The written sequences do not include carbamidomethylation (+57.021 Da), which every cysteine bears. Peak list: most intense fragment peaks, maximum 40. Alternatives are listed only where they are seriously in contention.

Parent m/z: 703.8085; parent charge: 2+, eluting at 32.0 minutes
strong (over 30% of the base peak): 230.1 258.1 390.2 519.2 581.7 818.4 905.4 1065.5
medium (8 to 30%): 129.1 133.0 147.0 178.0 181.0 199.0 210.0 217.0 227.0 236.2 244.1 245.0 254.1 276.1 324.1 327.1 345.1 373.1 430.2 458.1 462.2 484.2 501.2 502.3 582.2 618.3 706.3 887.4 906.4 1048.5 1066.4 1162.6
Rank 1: EDPCSLSVENEK
Match confidence: confident, 99%
Modified residues: only the fixed ones | Theoretical neutral mass: 1405.6031 Da | Precursor mass error: -0.5 ppm | Share of listed intensity explained: 61% | Backbone bonds with an ion: 9 of 11 | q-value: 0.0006 | Residues whose order the peaks leave open: E1-D2, L6-S7
Labelled peaks: y1 147.0; y2 276.1; y3 390.2; y4 519.2; y5 618.3; y7 818.4; y8 905.4; y9 1065.5; y10 1162.6; y10++ 581.7; y1-H2O 129.1; y3-NH3 373.1; y4-H2O 501.2; y8-H2O 887.4; y9-NH3 1048.5; b2-H2O 227.0; b3-H2O 324.1; b4-H2O 484.2; a2 217.0; y8 iso1 906.4; y9 iso1 1066.4

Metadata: The digestion used trypsin. Fragmentation technique: HCD. The fragment scans are low resolution (about ±0.5 m/z).